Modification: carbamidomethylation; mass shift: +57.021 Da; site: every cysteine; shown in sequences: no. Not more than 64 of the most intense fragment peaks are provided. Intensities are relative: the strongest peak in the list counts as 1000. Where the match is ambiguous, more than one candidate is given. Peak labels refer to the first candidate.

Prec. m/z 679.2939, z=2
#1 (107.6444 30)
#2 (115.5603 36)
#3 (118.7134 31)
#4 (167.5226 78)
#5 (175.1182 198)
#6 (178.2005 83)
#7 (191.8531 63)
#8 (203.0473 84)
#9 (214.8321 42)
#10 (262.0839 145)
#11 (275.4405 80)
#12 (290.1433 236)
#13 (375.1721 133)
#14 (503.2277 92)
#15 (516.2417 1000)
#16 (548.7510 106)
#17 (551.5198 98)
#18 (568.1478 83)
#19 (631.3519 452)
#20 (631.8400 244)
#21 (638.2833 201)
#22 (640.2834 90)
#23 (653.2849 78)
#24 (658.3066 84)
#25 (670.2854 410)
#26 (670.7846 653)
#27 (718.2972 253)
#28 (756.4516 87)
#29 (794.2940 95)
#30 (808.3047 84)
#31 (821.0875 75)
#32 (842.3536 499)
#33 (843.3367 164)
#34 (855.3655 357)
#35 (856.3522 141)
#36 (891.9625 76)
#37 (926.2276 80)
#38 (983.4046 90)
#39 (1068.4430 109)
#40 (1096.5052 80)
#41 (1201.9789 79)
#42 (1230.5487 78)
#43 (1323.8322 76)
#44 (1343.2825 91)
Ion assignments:
| m/z | ion |
|---|---|
| 175.1182 | y1 +R |
| 290.1433 | y2 +D |
| 516.2417 | y4 +PE |
| 718.2972 | y6 +SD |
| 855.3655 | y7 +H |
| 983.4046 | y8 +Q |
| 1096.5052 | y9 +L |
| 548.7510 | y9 2+ |
| 262.0839 | b2 +CT |
| 375.1721 | b3 +L |
| 503.2277 | b4 +Q |
| 640.2834 | b5 +H |
| 842.3536 | b7 +SD |
| 1068.4430 | b9 +PE |
| 670.2854 | parent-H2O 2+ |
| 670.7846 | parent-NH3 2+ |
First choice: CTLQHSDPEDR, 0.99
Modifications: only the fixed ones | Formula: C53H84N18O22S | Monoisotopic mass: 1356.5728 Da | Backbone bonds with an ion: 7 of 10 | Observed mass: 1356.573 Da

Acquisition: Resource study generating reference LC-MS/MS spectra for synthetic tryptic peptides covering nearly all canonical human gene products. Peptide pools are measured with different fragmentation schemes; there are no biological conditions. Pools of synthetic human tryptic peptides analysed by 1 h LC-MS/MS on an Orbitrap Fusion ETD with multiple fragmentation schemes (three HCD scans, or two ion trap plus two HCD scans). Sample details: run type: standard. The peptide ions were fragmented by HCD. Sample: chemically synthesised peptides.